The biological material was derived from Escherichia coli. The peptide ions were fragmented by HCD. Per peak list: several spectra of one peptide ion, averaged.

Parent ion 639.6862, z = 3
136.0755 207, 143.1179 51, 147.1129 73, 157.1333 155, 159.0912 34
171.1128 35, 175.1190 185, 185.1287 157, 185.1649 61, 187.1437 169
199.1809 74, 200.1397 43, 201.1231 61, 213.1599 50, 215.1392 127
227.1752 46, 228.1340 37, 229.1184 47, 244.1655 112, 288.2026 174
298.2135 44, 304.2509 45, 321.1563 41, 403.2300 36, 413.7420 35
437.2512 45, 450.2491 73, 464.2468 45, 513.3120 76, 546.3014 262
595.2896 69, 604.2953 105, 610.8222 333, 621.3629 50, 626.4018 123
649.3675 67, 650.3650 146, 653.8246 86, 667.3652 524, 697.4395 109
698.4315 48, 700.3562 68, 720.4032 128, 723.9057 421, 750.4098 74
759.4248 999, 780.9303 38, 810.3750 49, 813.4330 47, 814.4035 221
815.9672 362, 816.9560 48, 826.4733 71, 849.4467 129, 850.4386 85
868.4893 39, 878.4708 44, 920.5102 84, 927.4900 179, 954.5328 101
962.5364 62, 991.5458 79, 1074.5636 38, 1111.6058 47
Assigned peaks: 175.1190 [y1], 288.2026 [y2], 403.2300 [y3], 649.3675 [y5], 720.4032 [y6], 849.4467 [y7], 962.5364 [y8], 546.3014 [y9++], 610.8222 [y10++], 759.4248 [y13++], 513.3120 [b5], 626.4018 [b6], 697.4395 [b7], 826.4733 [b8], 413.7420 [b8++], 1074.5636 [y9-NH3], 750.4098 [y13-H2O++], 298.2135 [int(ILA)], 698.4315 [b7 M+1], 850.4386 [y7 M+1]
Peptide: RAATILAEQ(deam)LEAFVDLR (firm)
Modified residues: deamidation on Q9 | From protein: DNA-directed RNA polymerase subunit alpha (rpoA, P0A7Z4) | Location: 219-235 | Species: Escherichia coli